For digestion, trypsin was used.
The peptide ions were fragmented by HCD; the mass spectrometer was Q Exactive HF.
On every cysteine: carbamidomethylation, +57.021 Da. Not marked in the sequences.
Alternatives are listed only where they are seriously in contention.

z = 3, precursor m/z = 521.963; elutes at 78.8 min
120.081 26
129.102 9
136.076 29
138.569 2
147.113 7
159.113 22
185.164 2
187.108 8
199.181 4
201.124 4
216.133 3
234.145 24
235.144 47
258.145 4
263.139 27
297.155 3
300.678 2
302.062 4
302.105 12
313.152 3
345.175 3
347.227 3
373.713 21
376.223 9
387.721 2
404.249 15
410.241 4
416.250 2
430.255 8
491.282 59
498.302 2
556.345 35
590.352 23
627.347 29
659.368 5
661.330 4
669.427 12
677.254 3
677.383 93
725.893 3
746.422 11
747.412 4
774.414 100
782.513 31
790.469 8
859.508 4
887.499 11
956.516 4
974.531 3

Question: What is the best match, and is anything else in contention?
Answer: {"ILRDEFISVSGLSK": 0.99}

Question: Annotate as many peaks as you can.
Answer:
| m/z | ion |
|---|---|
| 120.081 | imm F |
| 129.102 | y1-H2O |
| 147.113 | y1 |
| 159.113 | SV-CO internal |
| 187.108 | SV internal |
| 199.181 | a2 |
| 201.124 | IS internal |
| 216.133 | y2-H2O |
| 234.145 | y2 |
| 258.145 | SGL internal |
| 345.175 | SGLS internal |
| 347.227 | y3 |
| 404.249 | y4 |
| 491.282 | y5 |
| 498.302 | b4 |
| 590.352 | y6 |
| 627.347 | b5 |
| 659.368 | y7-H2O |
| 677.383 | y7 |
| 725.893 | y13++ |
| 746.422 | a6 |
| 774.414 | b6 |
| 790.469 | y8 |
| 859.508 | a7 |
| 887.499 | b7 |
| 956.516 | b8-H2O |
| 974.531 | b8 |
Probably mixed in: YVIIPQALK [z=2] - b2 263.139, b3 376.223, y5 556.345, y6 669.427, y7 782.513